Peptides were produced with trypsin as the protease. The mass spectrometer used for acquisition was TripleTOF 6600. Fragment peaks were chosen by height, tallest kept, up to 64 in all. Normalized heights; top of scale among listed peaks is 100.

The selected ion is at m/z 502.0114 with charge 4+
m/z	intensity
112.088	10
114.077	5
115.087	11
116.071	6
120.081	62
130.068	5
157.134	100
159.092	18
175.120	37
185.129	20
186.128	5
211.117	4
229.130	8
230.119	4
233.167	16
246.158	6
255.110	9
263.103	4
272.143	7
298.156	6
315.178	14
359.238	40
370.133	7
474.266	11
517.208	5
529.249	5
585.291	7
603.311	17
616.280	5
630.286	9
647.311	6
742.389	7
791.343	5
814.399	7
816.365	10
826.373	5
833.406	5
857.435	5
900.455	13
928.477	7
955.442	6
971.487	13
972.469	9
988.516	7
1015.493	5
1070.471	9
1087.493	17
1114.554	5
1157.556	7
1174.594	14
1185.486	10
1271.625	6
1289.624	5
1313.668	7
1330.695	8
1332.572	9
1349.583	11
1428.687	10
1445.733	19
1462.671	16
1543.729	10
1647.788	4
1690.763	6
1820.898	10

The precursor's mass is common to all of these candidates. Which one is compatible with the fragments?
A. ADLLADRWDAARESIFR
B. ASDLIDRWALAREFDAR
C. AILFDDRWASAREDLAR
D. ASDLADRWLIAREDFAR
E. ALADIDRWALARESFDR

Pick C, AILFDDRWASAREDLAR.

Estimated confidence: near certain, 99%
Peak identities:
| m/z | ion |
|---|---|
| 112.088 | imm. R-NH3 |
| 120.081 | imm. F |
| 157.134 | a2 |
| 159.092 | imm. W |
| 175.120 | y1 |
| 185.129 | b2 |
| 229.130 | y2-NH3 |
| 246.158 | y2 |
| 263.103 | internal FD |
| 315.178 | internal SAR |
| 359.238 | y3 |
| 474.266 | y4 |
| 529.249 | internal DRWA |
| 585.291 | y5-H2O |
| 603.311 | y5 |
| 742.389 | y6-NH3 |
| 814.399 | b7-NH3 |
| 900.455 | y8-NH3 |
| 971.487 | y9-NH3 |
| 988.516 | y9 |
| 1157.556 | b10-H2O |
| 1174.594 | y10 |
| 1313.668 | y11-NH3 |
| 1330.695 | y11 |
| 1428.687 | y12-NH3 |
| 1445.733 | y12 |
| 1543.729 | y13-NH3 |
| 1690.763 | y14-NH3 |
| 1820.898 | y15 |